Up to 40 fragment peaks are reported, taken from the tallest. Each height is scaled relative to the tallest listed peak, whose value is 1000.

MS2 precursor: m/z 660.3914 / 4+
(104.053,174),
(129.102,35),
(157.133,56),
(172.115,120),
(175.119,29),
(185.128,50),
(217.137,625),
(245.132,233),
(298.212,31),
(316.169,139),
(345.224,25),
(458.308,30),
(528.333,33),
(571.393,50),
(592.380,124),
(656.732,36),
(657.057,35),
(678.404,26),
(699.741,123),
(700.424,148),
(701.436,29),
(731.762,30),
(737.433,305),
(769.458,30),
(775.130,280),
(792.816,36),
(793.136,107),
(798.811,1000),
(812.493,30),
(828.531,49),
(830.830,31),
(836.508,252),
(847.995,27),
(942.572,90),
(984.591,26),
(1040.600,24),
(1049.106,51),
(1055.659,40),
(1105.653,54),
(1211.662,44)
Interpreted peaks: y1 (175.119) | y3 (345.224) | y4 (458.308) | y5 (571.393) | y7 (828.531) | y8 (942.572) | y9 (1055.659) | y9²⁺ (528.333) | y10²⁺ (592.380) | y12²⁺ (678.404) | y17²⁺ (984.591) | y17³⁺ (656.732) | y18²⁺ (1049.106) | y18³⁺ (699.741) | y19²⁺ (1105.653) | y19³⁺ (737.433) | y20³⁺ (775.130) | y21³⁺ (798.811) | y22³⁺ (836.508) | b2 (245.132) | b3 (316.169) | y18-NH3²⁺ (1040.600) | a2 (217.137) | internal LA-CO (157.133) | internal LA (185.128) | internal LAL (298.212) | imm. M (104.053)
Sequence: MLALLETERILGDKLNKELIGLR (0.99)
Mods: none
Theoretical neutral mass: 2637.5251 Da
Error: +4.3 ppm
Explained intensity: 85%
Protein's organism: Akkermansia muciniphila
Observed mass: 2637.536 Da

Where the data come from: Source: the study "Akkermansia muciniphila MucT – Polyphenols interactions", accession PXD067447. Material from Akkermansia muciniphila ATCC BAA-835 was analysed. Recorded for this sample: strain: MucT (ATCC BAA-835); material: cells; medium: basal medium; treatment: vehicle control; time: 12 h. Protease: trypsin. The measurements used Orbitrap Exploris 480 as the mass spectrometer and HCD for fragmentation.